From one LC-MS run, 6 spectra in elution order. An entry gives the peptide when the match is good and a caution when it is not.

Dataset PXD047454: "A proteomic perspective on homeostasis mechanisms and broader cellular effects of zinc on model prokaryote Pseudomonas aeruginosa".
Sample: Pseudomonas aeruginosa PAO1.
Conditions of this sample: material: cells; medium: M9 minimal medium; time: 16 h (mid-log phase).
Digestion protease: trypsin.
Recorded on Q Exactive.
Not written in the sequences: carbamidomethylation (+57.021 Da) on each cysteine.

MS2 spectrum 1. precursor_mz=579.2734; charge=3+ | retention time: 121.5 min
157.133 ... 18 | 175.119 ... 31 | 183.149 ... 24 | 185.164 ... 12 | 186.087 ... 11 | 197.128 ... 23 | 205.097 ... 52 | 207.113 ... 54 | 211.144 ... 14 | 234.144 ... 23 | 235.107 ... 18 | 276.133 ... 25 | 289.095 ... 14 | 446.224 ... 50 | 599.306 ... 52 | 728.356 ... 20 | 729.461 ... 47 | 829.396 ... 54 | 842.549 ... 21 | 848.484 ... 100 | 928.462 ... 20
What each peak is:
- 175.119: y(1)
- 599.306: y(5)
- 728.356: y(6)
- 829.396: y(7)
- 928.462: y(8)
- 205.097: b(2)
- 276.133: b(3)
- 289.095: int AGC
Likeliest peptide: FGAIAGCMVTEGMVHR
Certainty: 90%
Alternatives: nothing close
Precursor error: -1.2 ppm
Cleavages seen: 7 of 15

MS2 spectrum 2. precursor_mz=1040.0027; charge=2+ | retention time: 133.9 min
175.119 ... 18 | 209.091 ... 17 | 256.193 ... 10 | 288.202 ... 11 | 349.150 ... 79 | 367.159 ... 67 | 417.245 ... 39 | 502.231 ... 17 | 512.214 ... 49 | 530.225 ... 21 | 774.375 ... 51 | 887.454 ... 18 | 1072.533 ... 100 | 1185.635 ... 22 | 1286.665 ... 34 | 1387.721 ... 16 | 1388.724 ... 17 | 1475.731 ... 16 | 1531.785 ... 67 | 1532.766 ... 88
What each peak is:
- 175.119: y(1)
- 417.245: y(3)
- 774.375: y(6)
- 887.454: y(7)
- 1072.533: y(9)
- 1185.635: y(10)
- 1286.665: y(11)
- 1387.721: y(12)
- 1531.785: y(14)
- 209.091: b(2)-H2O
- 367.159: b(4)-H2O
- 530.225: b(5)-H2O
- 1388.724: y(12) isotope
Likeliest peptide: EPGTYGSTTLGQINQDLER
Certainty: 99%
Alternatives: nothing close
Precursor error: -0.4 ppm
Cleavages seen: 9 of 18

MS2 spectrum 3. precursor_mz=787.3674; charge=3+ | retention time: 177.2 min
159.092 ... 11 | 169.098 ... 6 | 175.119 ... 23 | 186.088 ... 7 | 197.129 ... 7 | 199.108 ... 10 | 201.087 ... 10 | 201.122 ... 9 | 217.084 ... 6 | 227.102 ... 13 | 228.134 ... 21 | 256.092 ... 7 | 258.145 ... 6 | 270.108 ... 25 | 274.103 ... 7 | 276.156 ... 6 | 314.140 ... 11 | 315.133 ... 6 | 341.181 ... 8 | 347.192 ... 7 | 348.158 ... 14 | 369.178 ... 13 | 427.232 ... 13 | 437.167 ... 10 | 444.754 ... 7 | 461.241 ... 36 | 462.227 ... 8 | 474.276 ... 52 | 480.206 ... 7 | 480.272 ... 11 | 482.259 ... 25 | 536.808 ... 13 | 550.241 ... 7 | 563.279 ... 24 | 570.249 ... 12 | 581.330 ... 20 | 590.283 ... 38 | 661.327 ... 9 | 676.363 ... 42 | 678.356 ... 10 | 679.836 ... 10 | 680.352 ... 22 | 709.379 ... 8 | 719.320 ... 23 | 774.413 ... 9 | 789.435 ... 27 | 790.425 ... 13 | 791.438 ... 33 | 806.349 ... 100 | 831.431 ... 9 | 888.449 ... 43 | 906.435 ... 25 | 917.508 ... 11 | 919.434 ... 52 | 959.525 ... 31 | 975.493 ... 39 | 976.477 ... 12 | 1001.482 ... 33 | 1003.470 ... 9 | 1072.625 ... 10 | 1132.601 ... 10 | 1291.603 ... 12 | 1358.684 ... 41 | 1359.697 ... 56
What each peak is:
- 276.156: y(2)
- 347.192: y(3)
- 461.241: y(5)
- 590.283: y(6)
- 719.320: y(7)
- 806.349: y(8)
- 919.434: y(9)
- 1291.603: y(13)
- 906.435: b(8)
- 258.145: y(2)-H2O
- 1001.482: y(10)-NH3
- 186.088: int GGA
- 256.092: int GTD-H2O
- 274.103: int GTD
- 437.167: int YGTD
- 159.092: immonium W
Likeliest peptide: WGSLYDALYGTDVISEEGGAEK
Certainty: 90%
Alternatives: nothing close
Precursor error: -2.2 ppm
Cleavages seen: 9 of 21
Probable second peptide in the scan: AVHEQLLPAIAELSGGLAEQSAR, charge 3, m/z 787.42; its peaks: y(1) 175.119, y(6) 661.327, b(6) 678.356, y(7) 774.413, b(7) 791.438, y(8) 831.431, y(9) 888.449, b(9) 959.525

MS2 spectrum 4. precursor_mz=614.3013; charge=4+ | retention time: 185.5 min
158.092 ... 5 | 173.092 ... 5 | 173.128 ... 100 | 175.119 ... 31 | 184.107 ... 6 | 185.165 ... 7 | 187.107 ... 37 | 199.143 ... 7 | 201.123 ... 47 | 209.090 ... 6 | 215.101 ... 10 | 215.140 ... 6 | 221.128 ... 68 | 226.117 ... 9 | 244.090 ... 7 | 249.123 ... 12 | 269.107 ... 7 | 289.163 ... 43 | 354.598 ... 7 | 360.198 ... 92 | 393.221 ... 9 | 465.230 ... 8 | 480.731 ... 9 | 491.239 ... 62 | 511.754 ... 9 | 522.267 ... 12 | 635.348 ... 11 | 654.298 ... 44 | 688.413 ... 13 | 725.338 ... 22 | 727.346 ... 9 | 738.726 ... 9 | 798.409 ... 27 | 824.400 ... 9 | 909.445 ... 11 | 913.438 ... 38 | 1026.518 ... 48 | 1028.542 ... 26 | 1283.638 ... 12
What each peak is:
- 175.119: y(1)
- 289.163: y(3)
- 360.198: y(4)
- 491.239: y(5)
- 654.298: y(6)
- 725.338: y(7)
- 824.400: y(8)
- 249.123: b(2)
- 158.092: y(1)-NH3
- 221.128: a(2)
- 199.143: int VV
- 215.140: int TL
- 244.090: int NE
Likeliest peptide: TFGGEFNETLVHQAVVAYMAGGR
Certainty: 90%
Alternatives: nothing close
Precursor error: -1.5 ppm
Cleavages seen: 8 of 22
Probable second peptide in the scan: SILDYLEFAR, charge 2, m/z 613.83; its peaks: b(2) 201.123, y(3) 393.221, y(4) 522.267, y(5) 635.348, y(6) 798.409, y(7) 913.438, y(8) 1026.518

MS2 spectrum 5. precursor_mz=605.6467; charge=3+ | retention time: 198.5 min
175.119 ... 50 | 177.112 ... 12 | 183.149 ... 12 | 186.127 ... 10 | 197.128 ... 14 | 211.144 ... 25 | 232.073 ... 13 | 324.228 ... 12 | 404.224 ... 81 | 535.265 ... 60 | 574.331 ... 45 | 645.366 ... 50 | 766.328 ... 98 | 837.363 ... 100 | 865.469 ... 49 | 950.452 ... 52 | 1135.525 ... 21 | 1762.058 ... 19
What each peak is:
- 175.119: y(1)
- 404.224: y(4)
- 535.265: y(5)
- 766.328: y(7)
- 837.363: y(8)
- 950.452: y(9)
- 1135.525: y(11)
- 865.469: b(9)
- 183.149: int PL-CO
- 211.144: int PL
- 232.073: int AC
- 324.228: int PLL
Likeliest peptide: AAVDPLLNALACAMGTAR
Certainty: 90%
Alternatives: nothing close
Precursor error: +0.2 ppm
Cleavages seen: 7 of 17

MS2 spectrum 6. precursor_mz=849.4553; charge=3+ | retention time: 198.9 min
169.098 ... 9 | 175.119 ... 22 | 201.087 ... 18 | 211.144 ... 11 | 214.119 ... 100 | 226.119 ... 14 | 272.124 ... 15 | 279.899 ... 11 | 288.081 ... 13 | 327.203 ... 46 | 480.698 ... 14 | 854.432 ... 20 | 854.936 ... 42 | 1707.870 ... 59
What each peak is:
- 175.119: y(1)
- 1707.870: y(14)
- 854.432: y(14)++
- 214.119: b(2)
- 327.203: b(3)
- 226.119: int QP
Likeliest peptide: VNLLGLTQPQLEQFFESIGEKR
Certainty: 60%
Alternatives: nothing close